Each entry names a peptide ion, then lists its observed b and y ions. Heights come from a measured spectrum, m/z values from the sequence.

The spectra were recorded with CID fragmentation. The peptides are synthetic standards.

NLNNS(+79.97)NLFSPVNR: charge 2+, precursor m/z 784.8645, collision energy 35
228.1343 / 1 b2, 289.1619 / 7 y2, 342.1772 / 1 b3, 388.2303 / 1 y3, 456.2201 / 2 b4, 485.2831 / 93 y4,
572.3151 / 100 y5, 614.2795 / 3 y10^2, 671.3010 / 15 y11^2, 719.3835 / 48 y6, 727.8430 / 23 y12^2, 737.2614 / 2 b6,
832.4676 / 8 y7, 850.3455 / 8 b7, 946.5105 / 6 y8, 997.4139 / 9 b8, 1084.4459 / 9 b9, 1113.5089 / 4 y9,
1227.5518 / 5 y10, 1280.5671 / 2 b11, 1341.5947 / 4 y11, 1394.6100 / 2 b12

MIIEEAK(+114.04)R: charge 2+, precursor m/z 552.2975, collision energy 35
175.1190 / 5 y1, 245.1318 / 41 b2, 358.2159 / 13 b3, 373.6932 / 3 y5^2, 417.2568 / 14 y2, 430.2352 / 62 y6^2,
486.7773 / 9 y7^2, 487.2585 / 16 b4, 488.2939 / 29 y3, 616.3011 / 8 b5, 617.3365 / 40 y4, 687.3382 / 6 b6,
746.3792 / 58 y5, 859.4632 / 100 y6, 929.4761 / 11 b7, 972.5472 / 4 y7

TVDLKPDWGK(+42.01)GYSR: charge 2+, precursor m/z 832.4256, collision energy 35
316.1503 / 21 b3, 429.2344 / 9 b4, 482.2358 / 2 y4, 554.2645 / 3 y9^2, 618.3120 / 49 y10^2, 652.3413 / 1 y5,
674.8541 / 100 y11^2, 709.3628 / 7 y6, 732.3675 / 24 y12^2, 745.3698 / 1 b13^2, 769.4091 / 1 b7, 781.9017 / 3 y13^2,
895.4421 / 2 y7, 1107.5217 / 4 y9, 1235.6167 / 66 y10, 1348.7008 / 3 y11, 1463.7278 / 7 y12

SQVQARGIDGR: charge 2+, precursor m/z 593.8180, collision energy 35
216.0979 / 3 b2, 232.1404 / 47 y2, 486.2727 / 1 y9^2, 517.2729 / 5 y5, 550.3020 / 1 y10^2, 670.3631 / 3 b6,
727.3846 / 3 b7, 840.4686 / 2 b8, 955.4955 / 100 b9, 1012.5170 / 2 b10